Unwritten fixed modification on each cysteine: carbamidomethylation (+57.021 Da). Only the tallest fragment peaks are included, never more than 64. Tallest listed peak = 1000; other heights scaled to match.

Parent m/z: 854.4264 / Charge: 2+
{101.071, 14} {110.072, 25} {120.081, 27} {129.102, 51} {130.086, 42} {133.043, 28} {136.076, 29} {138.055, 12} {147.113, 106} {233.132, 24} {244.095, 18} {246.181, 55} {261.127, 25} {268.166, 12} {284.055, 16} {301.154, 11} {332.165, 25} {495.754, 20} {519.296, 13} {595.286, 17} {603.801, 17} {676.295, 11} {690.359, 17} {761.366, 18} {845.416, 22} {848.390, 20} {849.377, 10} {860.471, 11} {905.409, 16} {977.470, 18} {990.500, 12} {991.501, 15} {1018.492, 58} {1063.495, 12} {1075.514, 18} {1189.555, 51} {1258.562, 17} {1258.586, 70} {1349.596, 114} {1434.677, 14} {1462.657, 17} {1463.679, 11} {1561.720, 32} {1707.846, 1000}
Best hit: AGAEREFSGLGNCLVK (prob. 99%)
PTMs: only the fixed ones | Mass error: -1.6 ppm | Matched intensity: 83% | Protein match: ADP/ATP translocase (slc25a5, Q8JHI0) | Location: 148-163 | Protein's organism: Danio rerio | Measured neutral mass: 1706.838 Da | Order not fixed by the main ion series: A1-F7
Peak labels:
  147.113 y1
  246.181 y2
  519.296 y4
  690.359 y6
  860.471 y8
  761.366 b7
  848.390 b8
  905.409 b9
  1018.492 b10
  1075.514 b11
  1189.555 b12
  595.286 b12^2
  1349.596 b13
  1462.657 b14
  1561.720 b15
  129.102 y1-18
  130.086 y1-17
  603.801 y11-17^2
  101.071 a2
  990.500 a10
  1434.677 a14
  845.416 precursor-18^2
  1707.846 precursor
  120.081 Imm-F
  133.043 Imm-C(cam)
  991.501 a10 13C

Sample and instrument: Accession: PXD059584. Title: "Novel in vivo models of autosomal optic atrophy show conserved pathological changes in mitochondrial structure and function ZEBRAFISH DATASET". Organism: Danio rerio. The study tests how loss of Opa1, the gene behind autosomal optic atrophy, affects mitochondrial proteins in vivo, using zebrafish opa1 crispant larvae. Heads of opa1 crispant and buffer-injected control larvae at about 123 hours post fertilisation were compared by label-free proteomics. Experimental condition: material: larval heads. The peptides result from digestion with trypsin. Recorded on Q Exactive. These are deconvoluted peaks, so an ion of higher charge, the precursor included, can appear at its 1+ m/z.